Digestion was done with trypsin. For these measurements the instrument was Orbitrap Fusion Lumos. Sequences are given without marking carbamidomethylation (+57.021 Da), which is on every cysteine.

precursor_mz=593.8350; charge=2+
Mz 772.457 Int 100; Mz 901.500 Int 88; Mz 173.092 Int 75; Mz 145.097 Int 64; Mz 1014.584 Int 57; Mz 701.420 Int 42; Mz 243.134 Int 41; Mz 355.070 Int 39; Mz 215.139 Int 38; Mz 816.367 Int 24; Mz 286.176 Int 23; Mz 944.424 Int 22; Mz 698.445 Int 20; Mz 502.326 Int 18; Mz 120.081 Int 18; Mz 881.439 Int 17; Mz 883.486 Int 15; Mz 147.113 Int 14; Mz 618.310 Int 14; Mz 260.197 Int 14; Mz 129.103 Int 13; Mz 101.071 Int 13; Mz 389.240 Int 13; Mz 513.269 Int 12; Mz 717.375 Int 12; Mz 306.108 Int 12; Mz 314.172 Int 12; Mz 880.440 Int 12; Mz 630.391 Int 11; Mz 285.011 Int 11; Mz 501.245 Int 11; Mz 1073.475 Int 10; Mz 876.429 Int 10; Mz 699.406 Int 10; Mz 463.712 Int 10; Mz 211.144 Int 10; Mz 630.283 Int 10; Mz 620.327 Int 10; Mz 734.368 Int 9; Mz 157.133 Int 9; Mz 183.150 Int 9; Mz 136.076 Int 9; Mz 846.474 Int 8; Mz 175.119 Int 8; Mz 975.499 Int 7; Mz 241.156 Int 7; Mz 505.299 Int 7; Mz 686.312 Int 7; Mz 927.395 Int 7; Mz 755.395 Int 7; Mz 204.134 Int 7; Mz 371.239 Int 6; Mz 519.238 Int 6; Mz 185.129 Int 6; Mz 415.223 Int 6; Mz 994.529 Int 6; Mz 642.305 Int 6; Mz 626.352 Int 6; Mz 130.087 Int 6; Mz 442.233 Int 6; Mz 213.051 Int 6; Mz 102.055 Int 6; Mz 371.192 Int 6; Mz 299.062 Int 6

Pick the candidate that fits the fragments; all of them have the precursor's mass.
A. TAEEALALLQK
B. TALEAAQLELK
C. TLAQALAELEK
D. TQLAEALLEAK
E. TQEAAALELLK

TALEAAQLELK (B). Matched b and y ions: 3 for A, 11 for B, 5 for C, 1 for D and 3 for E.

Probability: 99%
Peaks accounted for: 101.071: immonium Q; 102.055: immonium E; 129.103: y1-H2O; 130.087: y1-NH3; 145.097: a2; 147.113: y1; 157.133: internal AL-CO; 173.092: b2; 185.129: internal AL; 215.139: internal LE-CO; 243.134: internal LE; 260.197: y2; 286.176: b3; 314.172: internal ALE; 371.192: internal QLE; 389.240: y3; 415.223: b4; 442.233: internal AQLE; 502.326: y4; 701.420: y6; 772.457: y7; 883.486: y8-H2O; 901.500: y8; 1014.584: y9